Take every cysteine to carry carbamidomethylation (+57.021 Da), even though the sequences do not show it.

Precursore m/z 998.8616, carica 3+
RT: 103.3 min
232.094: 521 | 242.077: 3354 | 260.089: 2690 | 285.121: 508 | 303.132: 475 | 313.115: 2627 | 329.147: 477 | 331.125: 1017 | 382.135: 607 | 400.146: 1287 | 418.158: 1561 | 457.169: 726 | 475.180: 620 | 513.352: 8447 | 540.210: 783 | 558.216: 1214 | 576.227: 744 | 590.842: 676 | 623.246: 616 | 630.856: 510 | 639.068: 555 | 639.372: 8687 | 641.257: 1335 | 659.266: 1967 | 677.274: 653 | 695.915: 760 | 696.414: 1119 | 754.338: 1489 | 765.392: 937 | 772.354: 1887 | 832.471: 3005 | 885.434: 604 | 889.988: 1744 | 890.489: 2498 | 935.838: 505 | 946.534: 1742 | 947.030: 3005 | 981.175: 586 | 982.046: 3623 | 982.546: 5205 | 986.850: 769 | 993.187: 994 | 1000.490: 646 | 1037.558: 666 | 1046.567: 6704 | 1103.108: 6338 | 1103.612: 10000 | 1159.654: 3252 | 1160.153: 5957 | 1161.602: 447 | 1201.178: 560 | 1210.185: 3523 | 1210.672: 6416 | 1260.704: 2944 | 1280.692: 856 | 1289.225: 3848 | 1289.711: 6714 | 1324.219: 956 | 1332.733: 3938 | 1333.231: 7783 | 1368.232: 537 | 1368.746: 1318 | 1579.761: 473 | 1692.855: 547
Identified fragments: 513.352: y4; 590.842: y10(2+); 639.372: y11(2+); 695.915: y12(2+); 832.471: y14(2+); 889.988: y15(2+); 946.534: y16(2+); 982.046: y17(2+); 1046.567: y18(2+); 1103.108: y19(2+); 1159.654: y20(2+); 1210.185: y21(2+); 1260.704: y22(2+); 1289.225: y23(2+); 1332.733: y24(2+); 1368.232: y25(2+); 260.089: b3; 331.125: b4; 418.158: b5; 475.180: b6; 576.227: b7; 677.274: b8; 630.856: y11-NH3(2+); 1037.558: y18-H2O(2+); 1201.178: y21-H2O(2+); 1280.692: y23-NH3(2+); 1324.219: y24-NH3(2+); 242.077: b3-H2O; 313.115: b4-H2O; 400.146: b5-H2O; 457.169: b6-H2O; 558.216: b7-H2O; 659.266: b8-H2O; 772.354: b9-H2O; 885.434: b10-H2O; 232.094: a3; 303.132: a4; 993.187: p-NH3(3+); 696.414: y12(2+)+i; 890.489: y15(2+)+i; 947.030: y16(2+)+i; 982.546: y17(2+)+i; 1103.612: y19(2+)+i; 1160.153: y20(2+)+i; 1333.231: y24(2+)+i
First choice: DGSASGTTLLEALDCILPPTRPTDKPLR, 99%
Mods: only the fixed ones; Precursor mass error: +4.6 ppm; Cleavages seen: 16 of 27; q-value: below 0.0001; Measured neutral mass: 2993.563 Da; Order not shown by the fragments: D1-S3, C15-I16, P19-D24, K25-R28

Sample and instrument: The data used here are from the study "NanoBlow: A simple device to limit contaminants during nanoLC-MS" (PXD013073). Sample source (organism): Mus musculus. Experimental condition: material: brain tryptic digest; dose: 100 ng peptide injected. Cleavage enzyme: trypsin. Instrument = Q Exactive; fragmentation = HCD.